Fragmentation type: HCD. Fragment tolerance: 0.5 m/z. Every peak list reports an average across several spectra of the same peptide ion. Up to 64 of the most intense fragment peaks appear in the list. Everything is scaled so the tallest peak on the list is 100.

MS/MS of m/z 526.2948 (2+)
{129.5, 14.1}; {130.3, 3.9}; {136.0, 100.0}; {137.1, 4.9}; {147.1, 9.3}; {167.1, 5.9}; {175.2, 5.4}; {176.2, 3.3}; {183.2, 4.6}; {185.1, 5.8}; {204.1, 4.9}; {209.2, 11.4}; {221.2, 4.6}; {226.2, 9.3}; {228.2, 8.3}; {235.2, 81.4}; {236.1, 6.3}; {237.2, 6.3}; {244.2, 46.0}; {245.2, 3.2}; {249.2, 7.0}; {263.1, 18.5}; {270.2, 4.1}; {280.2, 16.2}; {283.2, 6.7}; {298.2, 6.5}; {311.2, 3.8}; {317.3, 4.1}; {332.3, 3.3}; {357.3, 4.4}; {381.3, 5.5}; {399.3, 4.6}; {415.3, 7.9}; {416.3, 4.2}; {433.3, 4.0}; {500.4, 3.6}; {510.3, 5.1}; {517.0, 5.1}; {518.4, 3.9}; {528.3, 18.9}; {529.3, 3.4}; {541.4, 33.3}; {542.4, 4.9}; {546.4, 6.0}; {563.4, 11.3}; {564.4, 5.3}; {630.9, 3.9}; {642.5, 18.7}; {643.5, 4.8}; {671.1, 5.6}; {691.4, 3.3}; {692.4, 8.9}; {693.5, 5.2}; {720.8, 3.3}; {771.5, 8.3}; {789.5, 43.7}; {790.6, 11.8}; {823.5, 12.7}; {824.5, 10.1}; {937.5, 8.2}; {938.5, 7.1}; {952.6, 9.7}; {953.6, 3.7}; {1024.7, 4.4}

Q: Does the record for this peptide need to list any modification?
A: Negative.

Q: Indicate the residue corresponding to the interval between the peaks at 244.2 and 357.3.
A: Here the gap is 113.1, a match for leucine or isoleucine (L/I) with its residue mass of 113.1.

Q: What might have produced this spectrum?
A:
1. VYFTPSIPK, 99%

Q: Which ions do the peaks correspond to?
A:
* 136.0 = Imm-Y
* 235.2 = a2+
* 244.2 = y2+
* 789.5 = y7+
* 541.4 = y5+
* 642.5 = y6+
* 263.1 = b2+
* 790.6 = y7+ isotope
* 952.6 = y8+
* 147.1 = y1+
* 226.2 = y2-H2O+
* 771.5 = y7-H2O+
* 542.4 = y5+ isotope
* 643.5 = y6+ isotope
* 357.3 = y3+
* 953.6 = y8+ isotope

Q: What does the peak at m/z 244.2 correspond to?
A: The signal at m/z 244.2 corresponds to y2+, namely the last 2 residues (PK), charge 1+.

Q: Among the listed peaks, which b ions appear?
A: b2.

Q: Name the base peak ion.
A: The ion at m/z 136.0 is Imm-Y, corresponding to the immonium ion of tyrosine.